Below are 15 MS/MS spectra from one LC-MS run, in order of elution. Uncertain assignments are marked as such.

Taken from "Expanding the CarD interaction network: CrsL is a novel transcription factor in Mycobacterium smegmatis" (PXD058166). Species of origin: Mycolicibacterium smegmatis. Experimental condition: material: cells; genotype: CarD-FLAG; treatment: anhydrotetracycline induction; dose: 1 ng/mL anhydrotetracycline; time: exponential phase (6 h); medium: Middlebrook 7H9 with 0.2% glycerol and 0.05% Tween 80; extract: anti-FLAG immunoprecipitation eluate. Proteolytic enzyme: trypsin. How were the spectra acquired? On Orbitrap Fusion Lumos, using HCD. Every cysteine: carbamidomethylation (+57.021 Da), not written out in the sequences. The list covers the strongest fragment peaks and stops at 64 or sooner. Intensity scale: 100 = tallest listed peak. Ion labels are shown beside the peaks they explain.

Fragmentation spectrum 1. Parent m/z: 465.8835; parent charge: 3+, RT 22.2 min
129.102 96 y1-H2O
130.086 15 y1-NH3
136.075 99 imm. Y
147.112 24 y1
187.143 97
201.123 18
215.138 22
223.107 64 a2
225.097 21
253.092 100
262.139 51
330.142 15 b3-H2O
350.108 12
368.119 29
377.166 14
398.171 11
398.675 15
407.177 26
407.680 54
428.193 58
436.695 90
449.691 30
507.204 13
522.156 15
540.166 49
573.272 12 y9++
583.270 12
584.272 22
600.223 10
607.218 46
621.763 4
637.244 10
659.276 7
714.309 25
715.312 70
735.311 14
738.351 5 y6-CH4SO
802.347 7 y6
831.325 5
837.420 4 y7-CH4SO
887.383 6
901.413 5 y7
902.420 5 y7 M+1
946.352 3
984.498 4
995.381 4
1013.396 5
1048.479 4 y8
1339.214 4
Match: SYPFVNEQM(+15.99)HK
Confidence in the match: confident, 99%
Protein: DNA-directed RNA polymerase subunit beta' (rpoC, A0QS66)

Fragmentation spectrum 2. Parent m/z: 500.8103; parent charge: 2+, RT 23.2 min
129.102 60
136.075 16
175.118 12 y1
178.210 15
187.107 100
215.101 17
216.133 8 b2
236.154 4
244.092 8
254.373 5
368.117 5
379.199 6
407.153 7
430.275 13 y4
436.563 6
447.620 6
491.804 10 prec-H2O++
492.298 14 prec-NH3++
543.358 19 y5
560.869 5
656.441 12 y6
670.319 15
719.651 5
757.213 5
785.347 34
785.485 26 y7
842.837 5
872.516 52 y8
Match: KSELIAAIR
Confidence in the match: confident, 99%
Protein: Transcription termination factor Rho (rho, I7G6F1)

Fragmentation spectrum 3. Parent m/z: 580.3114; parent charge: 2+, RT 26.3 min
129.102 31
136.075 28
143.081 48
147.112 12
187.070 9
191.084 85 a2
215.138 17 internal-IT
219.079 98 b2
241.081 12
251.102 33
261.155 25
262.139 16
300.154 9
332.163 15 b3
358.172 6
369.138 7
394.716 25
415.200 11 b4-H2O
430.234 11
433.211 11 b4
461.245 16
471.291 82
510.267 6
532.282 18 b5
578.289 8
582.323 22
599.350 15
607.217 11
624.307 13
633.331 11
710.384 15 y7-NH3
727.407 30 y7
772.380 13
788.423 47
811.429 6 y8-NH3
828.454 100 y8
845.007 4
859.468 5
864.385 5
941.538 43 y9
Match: MSITVDGAPIR
Confidence in the match: fairly confident, 90%
Protein: ABC-type cobalt transport system (MSMEG_6724, A0R6Z4)

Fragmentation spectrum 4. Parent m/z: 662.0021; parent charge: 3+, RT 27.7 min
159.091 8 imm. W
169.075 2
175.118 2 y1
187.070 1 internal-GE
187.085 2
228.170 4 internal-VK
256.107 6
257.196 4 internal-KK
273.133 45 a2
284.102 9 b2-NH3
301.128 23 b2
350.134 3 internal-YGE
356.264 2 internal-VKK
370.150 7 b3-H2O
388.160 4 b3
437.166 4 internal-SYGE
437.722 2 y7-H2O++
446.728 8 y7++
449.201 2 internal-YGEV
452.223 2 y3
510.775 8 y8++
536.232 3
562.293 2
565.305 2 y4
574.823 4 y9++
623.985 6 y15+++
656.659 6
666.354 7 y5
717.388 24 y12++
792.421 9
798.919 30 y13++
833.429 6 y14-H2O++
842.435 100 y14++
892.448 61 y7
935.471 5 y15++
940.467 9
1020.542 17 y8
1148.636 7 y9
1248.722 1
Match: NWSYGEVKKPETINYR
Confidence in the match: confident, 99%
Protein: DNA-directed RNA polymerase subunit beta' (rpoC, A0QS66)

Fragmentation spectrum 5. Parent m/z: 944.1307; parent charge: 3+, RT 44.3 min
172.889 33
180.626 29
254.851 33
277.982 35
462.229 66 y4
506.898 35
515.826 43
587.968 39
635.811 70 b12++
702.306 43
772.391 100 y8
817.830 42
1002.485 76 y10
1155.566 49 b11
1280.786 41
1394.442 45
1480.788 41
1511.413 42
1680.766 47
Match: VALKVEEVDGDDVVCTVTEGGPVSNNK
Confidence in the match: tentative, 60%
Could also be: something unlisted, tentative, 40%

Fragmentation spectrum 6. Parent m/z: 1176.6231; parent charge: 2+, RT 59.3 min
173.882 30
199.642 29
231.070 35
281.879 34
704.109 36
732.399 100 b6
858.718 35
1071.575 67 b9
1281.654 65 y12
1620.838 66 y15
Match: SRFVIEPLEPGFGYTLGNSLR
Confidence in the match: tentative, 60%
Could also be: something unlisted, tentative, 40%

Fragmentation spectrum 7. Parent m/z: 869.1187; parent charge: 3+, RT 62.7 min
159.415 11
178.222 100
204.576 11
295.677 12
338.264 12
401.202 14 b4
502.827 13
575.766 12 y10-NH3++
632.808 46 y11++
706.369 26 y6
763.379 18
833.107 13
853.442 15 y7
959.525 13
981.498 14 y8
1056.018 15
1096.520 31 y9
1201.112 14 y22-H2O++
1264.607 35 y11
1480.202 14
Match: ADTLVELAEKTGLPADQFTSTIER
Confidence in the match: fairly confident, 90%
Protein: 3-oxosteroid 1-dehydrogenase (ksdD, A0R4S9)

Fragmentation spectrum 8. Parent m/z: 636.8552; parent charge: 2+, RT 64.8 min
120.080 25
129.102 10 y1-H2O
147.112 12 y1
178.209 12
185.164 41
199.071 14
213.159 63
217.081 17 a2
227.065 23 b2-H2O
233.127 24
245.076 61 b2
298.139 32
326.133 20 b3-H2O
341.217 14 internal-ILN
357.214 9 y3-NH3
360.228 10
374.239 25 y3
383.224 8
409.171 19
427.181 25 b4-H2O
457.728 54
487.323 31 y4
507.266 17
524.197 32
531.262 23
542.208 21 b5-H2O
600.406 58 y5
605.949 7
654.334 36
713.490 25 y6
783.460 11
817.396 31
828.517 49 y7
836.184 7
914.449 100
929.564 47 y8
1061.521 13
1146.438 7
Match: EDVTDIILNLK
Confidence in the match: confident, 99%
Protein: DNA-directed RNA polymerase subunit alpha (rpoA, A0QSL8)

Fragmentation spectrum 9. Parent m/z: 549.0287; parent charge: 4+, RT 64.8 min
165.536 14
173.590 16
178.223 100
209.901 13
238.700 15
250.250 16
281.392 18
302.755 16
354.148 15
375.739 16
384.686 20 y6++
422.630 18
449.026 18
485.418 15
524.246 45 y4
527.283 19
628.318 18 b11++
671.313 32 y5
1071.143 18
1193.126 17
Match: DKDVVHTLFAEIGPFYADR
Confidence in the match: tentative, 60%
Could also be: something unlisted, tentative, 40%

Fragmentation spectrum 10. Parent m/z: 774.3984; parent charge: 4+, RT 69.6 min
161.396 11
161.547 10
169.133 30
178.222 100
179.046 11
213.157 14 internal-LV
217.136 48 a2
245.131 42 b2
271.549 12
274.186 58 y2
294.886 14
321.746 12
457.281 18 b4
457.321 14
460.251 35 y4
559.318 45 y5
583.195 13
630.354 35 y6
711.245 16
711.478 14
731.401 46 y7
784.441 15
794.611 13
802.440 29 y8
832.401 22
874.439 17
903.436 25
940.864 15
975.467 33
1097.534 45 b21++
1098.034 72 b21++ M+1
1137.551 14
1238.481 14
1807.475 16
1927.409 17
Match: LMLVDVDADALKAHADTLGEDVATAVADVR
Confidence in the match: fairly confident, 90%
Protein: Short-chain dehydrogenase/reductase SDR (MSMEI_4090, I7FPA9)

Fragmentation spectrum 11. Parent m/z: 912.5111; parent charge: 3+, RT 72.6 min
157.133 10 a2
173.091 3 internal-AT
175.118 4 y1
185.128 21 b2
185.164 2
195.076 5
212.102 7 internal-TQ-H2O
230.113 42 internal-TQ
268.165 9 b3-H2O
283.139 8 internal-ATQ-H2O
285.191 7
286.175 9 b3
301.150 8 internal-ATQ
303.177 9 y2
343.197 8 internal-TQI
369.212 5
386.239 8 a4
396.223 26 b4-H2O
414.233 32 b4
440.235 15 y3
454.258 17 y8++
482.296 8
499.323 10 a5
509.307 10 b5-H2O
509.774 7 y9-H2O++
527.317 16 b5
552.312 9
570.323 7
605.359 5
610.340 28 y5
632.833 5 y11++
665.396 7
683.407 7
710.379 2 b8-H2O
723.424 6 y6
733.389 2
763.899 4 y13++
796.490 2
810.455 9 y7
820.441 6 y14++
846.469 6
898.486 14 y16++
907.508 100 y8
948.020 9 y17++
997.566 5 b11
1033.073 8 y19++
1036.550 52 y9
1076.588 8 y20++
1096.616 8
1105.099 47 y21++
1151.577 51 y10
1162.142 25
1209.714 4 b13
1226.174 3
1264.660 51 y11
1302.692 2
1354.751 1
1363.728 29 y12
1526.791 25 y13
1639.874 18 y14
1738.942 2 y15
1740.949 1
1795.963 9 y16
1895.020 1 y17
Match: LATQIGSGLVGVLYVLDEPSIGLHQR
Confidence in the match: confident, 99%
Protein: UvrABC system protein A (uvrA, A0QYW4)

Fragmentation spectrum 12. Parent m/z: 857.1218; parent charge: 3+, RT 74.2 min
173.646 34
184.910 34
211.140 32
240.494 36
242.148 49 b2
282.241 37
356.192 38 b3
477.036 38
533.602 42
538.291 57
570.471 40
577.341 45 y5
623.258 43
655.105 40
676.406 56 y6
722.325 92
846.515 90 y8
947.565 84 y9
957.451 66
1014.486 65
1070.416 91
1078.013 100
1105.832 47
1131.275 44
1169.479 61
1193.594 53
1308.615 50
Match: LQNVYGPGQSLTNSYTGIVALFAR
Confidence in the match: fairly confident, 90%
Probably co-isolated: DAHPMAVMCGVVGALSAFYHDSLDINNPQHR [z=4] - 623.258 is b6 | 722.325 is b7 | 1070.416 is b10 | 1169.479 is b11 | 1193.594 is y10 | 1308.615 is y11

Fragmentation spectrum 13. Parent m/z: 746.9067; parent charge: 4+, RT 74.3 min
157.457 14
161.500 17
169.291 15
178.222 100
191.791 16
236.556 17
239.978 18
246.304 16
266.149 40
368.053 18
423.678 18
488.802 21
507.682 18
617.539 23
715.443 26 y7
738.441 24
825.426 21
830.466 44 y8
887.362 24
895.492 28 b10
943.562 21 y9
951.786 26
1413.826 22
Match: GIESAAPLGVSAAAASFKEGNLIDGLISAVR
Confidence in the match: tentative, 60%
Could also be: something unlisted, tentative, 40%

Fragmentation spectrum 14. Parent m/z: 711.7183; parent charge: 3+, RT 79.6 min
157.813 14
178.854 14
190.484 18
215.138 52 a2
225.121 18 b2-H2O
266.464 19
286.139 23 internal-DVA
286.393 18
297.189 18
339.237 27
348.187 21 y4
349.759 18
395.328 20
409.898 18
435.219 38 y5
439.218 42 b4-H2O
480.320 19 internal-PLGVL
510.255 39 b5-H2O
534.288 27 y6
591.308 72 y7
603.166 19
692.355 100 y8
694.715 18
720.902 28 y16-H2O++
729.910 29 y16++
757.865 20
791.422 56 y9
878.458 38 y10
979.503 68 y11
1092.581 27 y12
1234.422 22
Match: EIDVAFPLGVLTSVTGVSGSGK
Confidence in the match: fairly confident, 90%
Protein: UvrABC system protein A (uvrA, A0QYW4)

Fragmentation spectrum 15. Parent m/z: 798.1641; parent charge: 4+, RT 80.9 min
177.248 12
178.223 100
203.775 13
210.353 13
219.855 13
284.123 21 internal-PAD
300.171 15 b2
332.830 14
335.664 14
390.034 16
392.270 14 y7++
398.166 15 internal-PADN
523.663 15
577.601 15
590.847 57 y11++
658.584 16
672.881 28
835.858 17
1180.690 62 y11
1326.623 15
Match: IWQDATEEVGKALEEFYPADNPIITIVK
Confidence in the match: tentative, 60%
Could also be: something unlisted, tentative, 40%